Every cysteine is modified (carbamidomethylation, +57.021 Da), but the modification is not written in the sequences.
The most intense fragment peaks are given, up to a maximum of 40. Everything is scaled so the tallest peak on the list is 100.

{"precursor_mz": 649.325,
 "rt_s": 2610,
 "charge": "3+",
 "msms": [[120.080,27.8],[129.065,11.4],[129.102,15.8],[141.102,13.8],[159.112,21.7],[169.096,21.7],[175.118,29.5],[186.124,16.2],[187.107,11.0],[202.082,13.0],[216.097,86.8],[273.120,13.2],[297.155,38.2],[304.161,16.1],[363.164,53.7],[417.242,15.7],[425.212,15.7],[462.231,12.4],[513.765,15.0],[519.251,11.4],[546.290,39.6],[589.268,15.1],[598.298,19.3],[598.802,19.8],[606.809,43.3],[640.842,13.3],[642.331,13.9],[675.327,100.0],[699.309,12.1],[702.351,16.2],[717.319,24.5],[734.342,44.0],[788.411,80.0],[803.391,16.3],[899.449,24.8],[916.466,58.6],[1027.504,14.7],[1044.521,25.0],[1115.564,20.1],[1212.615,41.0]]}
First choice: TNFVSNAPAQQLEEIER 99%
Chemical formula: C83H132N24O30
Calculated mass: 1944.9541 Da
Bond coverage: 14 of 16
Source protein: Serine/threonine-protein phosphatase 6 regulatory subunit (saps-1, B2D6K9)
Protein positions: 286-302
Precursor neutral mass: 1944.953 Da
Residues the ladder does not order: T1-N2, S5-N6
Assignments:
y1: 175.12
y2: 304.16
y3: 417.24
y4: 546.29
y5: 675.33
y6: 788.41
y7: 916.47
y8: 1044.52
y9: 1115.56
y10: 1212.62
y10++: 606.81
y11++: 642.33
b2: 216.10
b3: 363.16
b4: 462.23
b7: 734.34
y7-NH3: 899.45
y8-NH3: 1027.50
y8-H2O++: 513.77
y10-NH3++: 598.30
b7-NH3: 717.32
internal AP-CO: 141.10
internal VS-CO: 159.11
internal AP: 169.10
internal VS: 187.11
internal SN: 202.08
internal SNA: 273.12
internal PAQ: 297.16
internal PAQQ: 425.21
imm F: 120.08
y10-NH3++ 13C: 598.80

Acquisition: The material is from Caenorhabditis elegans. The protease used was trypsin. Instrument: Orbitrap Exploris 480, HCD.